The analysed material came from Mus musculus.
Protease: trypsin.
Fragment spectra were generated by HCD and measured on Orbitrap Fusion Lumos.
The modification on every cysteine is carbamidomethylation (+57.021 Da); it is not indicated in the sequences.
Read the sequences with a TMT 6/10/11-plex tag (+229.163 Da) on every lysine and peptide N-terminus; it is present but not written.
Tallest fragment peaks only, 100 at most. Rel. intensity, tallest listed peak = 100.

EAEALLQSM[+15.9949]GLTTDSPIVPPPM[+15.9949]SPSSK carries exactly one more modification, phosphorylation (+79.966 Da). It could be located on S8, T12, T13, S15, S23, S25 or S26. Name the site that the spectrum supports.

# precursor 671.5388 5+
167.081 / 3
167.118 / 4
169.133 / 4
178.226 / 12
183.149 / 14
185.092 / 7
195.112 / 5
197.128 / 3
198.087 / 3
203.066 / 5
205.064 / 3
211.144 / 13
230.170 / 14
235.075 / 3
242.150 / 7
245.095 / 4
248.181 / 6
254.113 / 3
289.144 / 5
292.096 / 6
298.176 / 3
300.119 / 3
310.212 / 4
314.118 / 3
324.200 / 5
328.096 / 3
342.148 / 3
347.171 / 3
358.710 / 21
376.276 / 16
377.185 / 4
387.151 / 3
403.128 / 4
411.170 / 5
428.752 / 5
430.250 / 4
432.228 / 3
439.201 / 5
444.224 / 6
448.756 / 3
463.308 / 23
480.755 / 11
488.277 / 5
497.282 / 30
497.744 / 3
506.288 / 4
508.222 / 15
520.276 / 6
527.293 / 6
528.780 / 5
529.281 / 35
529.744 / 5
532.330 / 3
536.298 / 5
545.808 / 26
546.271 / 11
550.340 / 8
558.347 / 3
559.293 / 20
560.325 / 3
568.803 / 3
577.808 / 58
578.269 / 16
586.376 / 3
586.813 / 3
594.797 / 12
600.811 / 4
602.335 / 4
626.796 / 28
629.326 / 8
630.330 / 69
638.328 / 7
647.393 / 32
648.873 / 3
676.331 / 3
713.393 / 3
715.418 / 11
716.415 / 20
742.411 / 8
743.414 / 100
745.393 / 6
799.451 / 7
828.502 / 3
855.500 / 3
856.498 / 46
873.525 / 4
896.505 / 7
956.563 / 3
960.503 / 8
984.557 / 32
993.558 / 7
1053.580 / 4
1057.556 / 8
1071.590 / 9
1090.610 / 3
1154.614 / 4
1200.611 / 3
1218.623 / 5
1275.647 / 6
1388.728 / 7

Take y4 2+ at 324.200, y3 at 550.340 and y4 at 647.393: this evidence fits S23 and not S25. When tested against y2 at 463.308, y3 at 550.340 and y4 at 647.393, the placement at S23 holds and the placement at S26 does not. Ion(s) y7 2+ at 529.744, y8 2+ at 578.269 and y9 2+ at 626.796: match for S23, no match for S15. The peptide is EAEALLQSM[+15.9949]GLTTDSPIVPPPM[+15.9949]S[+79.9663]PSSK; the site is S23.

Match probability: 0.99
Matched peaks: int SP-H2O at 167.081, int PP-CO at 167.118, int VP-CO at 169.133, int PI-CO at 183.149, int SP at 185.092, int PP at 195.112, int VP at 197.128, int DS at 203.066, int M[+15.9949]G at 205.064, int PI at 211.144, cleaved tag at 230.170, int SM[+15.9949] at 235.075, int LQ at 242.150, int PM[+15.9949] at 245.095, int SM[+15.9949]G at 292.096, int SPI at 298.176, int DSP at 300.119, int PIV at 310.212, y4 2+ at 324.200, int PPM[+15.9949] at 342.148, y5-H3PO4 2+ at 358.710, y1 at 376.276, b2 at 430.250, y6-H3PO4 2+ at 432.228, int PPPM[+15.9949] at 439.201, y2 at 463.308, y7-H3PO4 2+ at 480.755, y7-CH4SO 2+ at 497.744, y8-H3PO4 2+ at 529.281, y7 2+ at 529.744, y3-H2O at 532.330, y8-CH4SO 2+ at 546.271, y3 at 550.340, b3 at 559.293, y9-H3PO4 2+ at 577.808, y8 2+ at 578.269, y9-CH4SO 2+ at 594.797, a4 at 602.335, y9 2+ at 626.796, b4 at 630.330, y4 at 647.393, y10 2+ at 676.331, a5 at 715.418, y5-H3PO4 at 716.415, b5 at 743.414, a6 at 828.502, b6 at 856.498, a7 at 956.563, y7-H3PO4 at 960.503, b7 at 984.557, b8-H2O at 1053.580, y8-H3PO4 at 1057.556, b8 at 1071.590, y9-H3PO4 at 1154.614, b9-H2O at 1200.611, b9 at 1218.623, b10 at 1275.647, b11 at 1388.728